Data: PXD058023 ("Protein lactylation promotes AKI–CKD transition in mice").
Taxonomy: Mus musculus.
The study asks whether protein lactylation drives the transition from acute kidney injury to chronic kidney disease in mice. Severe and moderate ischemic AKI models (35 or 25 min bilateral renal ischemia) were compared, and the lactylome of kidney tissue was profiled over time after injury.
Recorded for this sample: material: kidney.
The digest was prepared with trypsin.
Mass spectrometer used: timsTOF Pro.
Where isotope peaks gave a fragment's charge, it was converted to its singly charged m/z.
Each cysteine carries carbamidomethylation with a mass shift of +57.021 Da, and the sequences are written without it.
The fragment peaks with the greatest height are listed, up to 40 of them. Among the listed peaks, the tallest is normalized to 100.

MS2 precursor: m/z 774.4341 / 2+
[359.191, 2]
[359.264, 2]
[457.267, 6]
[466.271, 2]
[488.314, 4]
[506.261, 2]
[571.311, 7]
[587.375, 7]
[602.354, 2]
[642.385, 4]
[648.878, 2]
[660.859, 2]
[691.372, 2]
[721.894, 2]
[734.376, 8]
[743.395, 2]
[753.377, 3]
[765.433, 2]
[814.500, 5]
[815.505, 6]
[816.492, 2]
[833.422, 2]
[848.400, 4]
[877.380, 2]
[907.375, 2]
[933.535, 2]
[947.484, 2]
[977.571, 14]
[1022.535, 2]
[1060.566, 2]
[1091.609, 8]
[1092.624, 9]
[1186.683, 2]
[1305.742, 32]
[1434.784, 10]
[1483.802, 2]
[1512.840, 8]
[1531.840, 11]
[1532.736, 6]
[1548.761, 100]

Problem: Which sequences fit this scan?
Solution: LEK[hydroxyisobutyryl]NYNLVEVLK (confidence 90%)

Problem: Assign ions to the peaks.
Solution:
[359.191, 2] [?]
[359.264, 2] [y3+]
[457.267, 6] [b3+]
[466.271, 2] [?]
[488.314, 4] [y4+]
[506.261, 2] [?]
[571.311, 7] [b4+]
[587.375, 7] [y5+]
[602.354, 2] [?]
[642.385, 4] [?]
[648.878, 2] [?]
[660.859, 2] [?]
[691.372, 2] [?]
[721.894, 2] [?]
[734.376, 8] [b5+]
[743.395, 2] [?]
[753.377, 3] [?]
[765.433, 2] [prec-H2O++]
[814.500, 5] [y7+]
[815.505, 6] [?]
[816.492, 2] [?]
[833.422, 2] [?]
[848.400, 4] [b6+]
[877.380, 2] [?]
[907.375, 2] [?]
[933.535, 2] [?]
[947.484, 2] [?]
[977.571, 14] [y8+]
[1022.535, 2] [?]
[1060.566, 2] [b8+]
[1091.609, 8] [y9+]
[1092.624, 9] [?]
[1186.683, 2] [?]
[1305.742, 32] [y10+]
[1434.784, 10] [y11+]
[1483.802, 2] [?]
[1512.840, 8] [?]
[1531.840, 11] [?]
[1532.736, 6] [?]
[1548.761, 100] [?]

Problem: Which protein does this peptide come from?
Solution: Heparin cofactor 2 (Serpind1, P49182), residues 378 to 389.

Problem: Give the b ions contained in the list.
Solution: b3, b4, b5, b6 and b8.

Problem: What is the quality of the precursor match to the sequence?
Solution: m/z (calc) = 774.4376; error = -4.5 ppm.